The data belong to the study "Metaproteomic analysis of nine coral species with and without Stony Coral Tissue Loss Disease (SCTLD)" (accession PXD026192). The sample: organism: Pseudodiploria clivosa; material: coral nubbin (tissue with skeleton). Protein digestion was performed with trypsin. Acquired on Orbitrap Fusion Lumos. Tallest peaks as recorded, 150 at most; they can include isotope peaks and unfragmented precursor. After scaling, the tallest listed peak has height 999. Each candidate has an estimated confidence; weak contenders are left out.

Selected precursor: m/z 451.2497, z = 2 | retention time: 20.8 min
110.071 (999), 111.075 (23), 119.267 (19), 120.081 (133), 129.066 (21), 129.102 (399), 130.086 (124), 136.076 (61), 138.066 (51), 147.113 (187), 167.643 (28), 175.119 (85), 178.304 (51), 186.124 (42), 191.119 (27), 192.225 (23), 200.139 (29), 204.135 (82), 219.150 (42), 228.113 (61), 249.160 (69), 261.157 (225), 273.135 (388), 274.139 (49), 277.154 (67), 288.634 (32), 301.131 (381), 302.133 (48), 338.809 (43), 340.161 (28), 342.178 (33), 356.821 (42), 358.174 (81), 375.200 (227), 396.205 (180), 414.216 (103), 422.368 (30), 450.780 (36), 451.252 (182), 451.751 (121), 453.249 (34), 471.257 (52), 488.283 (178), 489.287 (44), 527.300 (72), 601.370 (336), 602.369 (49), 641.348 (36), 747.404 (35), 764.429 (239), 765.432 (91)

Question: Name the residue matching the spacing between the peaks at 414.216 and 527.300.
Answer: Measured gap 113.084 versus residue mass 113.084: a match to leucine or isoleucine (L/I).

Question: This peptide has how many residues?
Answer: 8 residues.

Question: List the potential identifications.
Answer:
1. HYILNGGK	confident, 99%

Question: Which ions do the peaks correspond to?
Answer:
imm H: 110.071
imm H iso1: 111.075
y1-18: 129.102
y1-17: 130.086
imm Y: 136.076
y1: 147.113
y2-18: 186.124
y2: 204.135
internal-YI-28: 249.160
y3: 261.157
a2: 273.135
a2 iso1: 274.139
internal-YI: 277.154
b2: 301.131
b2 iso1: 302.133
internal-LNGG: 342.178
y4-17: 358.174
y4: 375.200
b3-18: 396.205
b3: 414.216
parent^2+: 451.252
parent^2+ iso1: 451.751
y5-17: 471.257
y5: 488.283
y5 iso1: 489.287
b4: 527.300
y6: 601.370
y6 iso1: 602.369
b5: 641.348
y7-17: 747.404
y7: 764.429
y7 iso1: 765.432

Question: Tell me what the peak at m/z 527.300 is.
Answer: You are looking at b4 at m/z 527.300, which corresponds to the first 4 residues (HYIL), charge 1+.

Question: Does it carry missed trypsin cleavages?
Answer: It has none.